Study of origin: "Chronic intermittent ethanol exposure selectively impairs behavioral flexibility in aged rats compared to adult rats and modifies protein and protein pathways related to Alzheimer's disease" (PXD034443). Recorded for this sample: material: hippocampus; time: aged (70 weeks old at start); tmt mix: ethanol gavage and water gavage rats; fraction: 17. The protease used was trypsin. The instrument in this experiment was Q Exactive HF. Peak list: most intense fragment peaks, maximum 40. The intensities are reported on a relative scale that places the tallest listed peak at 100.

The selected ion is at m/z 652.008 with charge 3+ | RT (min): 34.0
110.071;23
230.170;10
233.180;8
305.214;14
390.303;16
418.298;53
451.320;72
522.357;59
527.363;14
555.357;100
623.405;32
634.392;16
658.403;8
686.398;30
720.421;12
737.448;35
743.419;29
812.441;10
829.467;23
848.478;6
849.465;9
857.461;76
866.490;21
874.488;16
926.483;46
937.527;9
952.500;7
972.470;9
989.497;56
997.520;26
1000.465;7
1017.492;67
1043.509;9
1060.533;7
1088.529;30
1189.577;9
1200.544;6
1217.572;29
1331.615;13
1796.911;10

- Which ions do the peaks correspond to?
  451.320,y1 +K(+304.21)
522.357,y2 +A
623.405,y3 +T
737.448,y4 +N
866.490,y5 +E
937.527,y6 +A
418.298,b1 +(+304.21)-I
555.357,b2 +H
686.398,b3 +M
743.419,b4 +G
857.461,b5 +N
1017.492,b6 +C(+57.02)
1088.529,b7 +A
1217.572,b8 +E
1331.615,b9 +N
720.421,y4-NH3
848.478,y5-H2O
849.465,y5-NH3
1000.465,b6-NH3
1200.544,b8-NH3
390.303,a1
527.363,a2
658.403,a3
829.467,a5
989.497,a6
1060.533,a7
1189.577,a8
110.071,H immonium
305.214,whole tag

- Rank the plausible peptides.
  {"(+304.21)-IHMGNC(+57.02)AENTAK(+304.21)": 0.99}

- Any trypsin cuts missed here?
  Missed sites: 0.

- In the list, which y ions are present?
  y1, y2, y3, y4, y5 and y6.